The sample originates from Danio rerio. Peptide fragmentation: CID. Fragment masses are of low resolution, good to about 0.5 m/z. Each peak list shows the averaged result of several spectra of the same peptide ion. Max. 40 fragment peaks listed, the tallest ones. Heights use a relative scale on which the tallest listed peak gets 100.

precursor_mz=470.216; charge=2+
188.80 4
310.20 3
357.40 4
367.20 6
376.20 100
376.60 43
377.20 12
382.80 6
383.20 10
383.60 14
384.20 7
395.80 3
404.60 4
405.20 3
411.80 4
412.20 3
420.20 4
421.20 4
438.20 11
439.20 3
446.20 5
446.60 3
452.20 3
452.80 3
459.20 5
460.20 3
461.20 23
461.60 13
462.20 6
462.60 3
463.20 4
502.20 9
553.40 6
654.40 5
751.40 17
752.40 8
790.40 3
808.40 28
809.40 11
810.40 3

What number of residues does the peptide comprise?
8 residues in total.

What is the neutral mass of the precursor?
M = (m/z − 1.00728) × 2 = 938.417 Da.

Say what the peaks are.
310.20 → y2 +YK
438.20 → y3 +Q
553.40 → y4 +D
654.40 → y5 +T
751.40 → y6 +P
376.20 → y6²⁺
808.40 → y7 +G
502.20 → b5
420.20 → y3-H2O
790.40 → y7-H2O
461.20 → parent-H2O²⁺
439.20 → y3 13C
752.40 → y6 13C
809.40 → y7 13C

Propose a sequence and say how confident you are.
MGPTDQYK 0.99

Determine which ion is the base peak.
At m/z 376.20 the ion is y6²⁺, which denotes the last 6 residues (PTDQYK), charge 2+.